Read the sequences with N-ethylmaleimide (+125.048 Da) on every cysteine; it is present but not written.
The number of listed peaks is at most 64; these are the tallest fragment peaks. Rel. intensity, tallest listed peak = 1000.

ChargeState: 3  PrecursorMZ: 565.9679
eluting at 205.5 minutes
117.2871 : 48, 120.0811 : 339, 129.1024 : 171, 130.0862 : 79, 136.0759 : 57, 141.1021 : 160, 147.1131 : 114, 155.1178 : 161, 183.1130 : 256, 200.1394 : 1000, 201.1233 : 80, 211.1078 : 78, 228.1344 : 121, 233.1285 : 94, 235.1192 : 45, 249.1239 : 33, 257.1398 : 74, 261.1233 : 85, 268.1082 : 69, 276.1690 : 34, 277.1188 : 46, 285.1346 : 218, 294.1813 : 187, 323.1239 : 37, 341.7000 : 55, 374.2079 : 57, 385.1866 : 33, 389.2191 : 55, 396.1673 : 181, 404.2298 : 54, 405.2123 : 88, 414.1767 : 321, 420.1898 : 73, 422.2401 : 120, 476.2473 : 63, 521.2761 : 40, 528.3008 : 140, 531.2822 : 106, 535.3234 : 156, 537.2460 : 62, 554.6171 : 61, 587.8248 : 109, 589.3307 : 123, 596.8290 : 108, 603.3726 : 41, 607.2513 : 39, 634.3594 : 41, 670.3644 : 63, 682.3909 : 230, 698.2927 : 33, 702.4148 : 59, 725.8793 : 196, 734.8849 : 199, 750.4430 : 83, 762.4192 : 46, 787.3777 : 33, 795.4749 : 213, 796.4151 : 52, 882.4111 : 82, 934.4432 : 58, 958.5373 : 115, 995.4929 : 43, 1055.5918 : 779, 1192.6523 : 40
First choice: NIEFHPYLFIQFK
Probability correct: 0.99
Modifications: none; Theoretical neutral mass: 1694.8821 Da; Error: -0.1 ppm; Intensity explained: 76%; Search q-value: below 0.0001; Order not fixed by the main ion series: N1-I2
Labelled peaks:
120.0811 imm F
129.1024 y1-H2O
130.0862 y1-NH3
136.0759 imm Y
147.1131 y1
200.1394 a2
211.1078 b2-NH3
228.1344 b2
233.1285 int(PY-CO)
235.1192 int(HP)
249.1239 int(EF-CO)
257.1398 int(FH-CO)
261.1233 int(PY)
276.1690 y2-H2O
277.1188 int(EF)
285.1346 int(FH)
294.1813 y2
341.7000 y5++
374.2079 int(PYL)
389.2191 int(FIQ)
396.1673 int(EFH-H2O)
404.2298 y3-H2O
405.2123 y3-NH3
414.1767 int(EFH)
422.2401 y3
521.2761 int(PYLF)
528.3008 y8++
535.3234 y4
596.8290 y9++
634.3594 int(PYLFI)
670.3644 y10++
682.3909 y5
725.8793 y11-H2O++
734.8849 y11++
762.4192 int(PYLFIQ)
795.4749 y6
958.5373 y7
1055.5918 y8
1192.6523 y9

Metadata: Sampled organism(s): Drosophila melanogaster. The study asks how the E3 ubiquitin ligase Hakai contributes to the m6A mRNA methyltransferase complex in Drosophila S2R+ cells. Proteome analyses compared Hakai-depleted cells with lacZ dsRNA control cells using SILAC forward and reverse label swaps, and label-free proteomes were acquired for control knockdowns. Experimental condition: strain: S2R+; material: cells; genotype: control knockdown (lacZ dsRNA). The protein sample was treated with trypsin for digestion. The measurements used Q Exactive Plus as the mass spectrometer and HCD for fragmentation.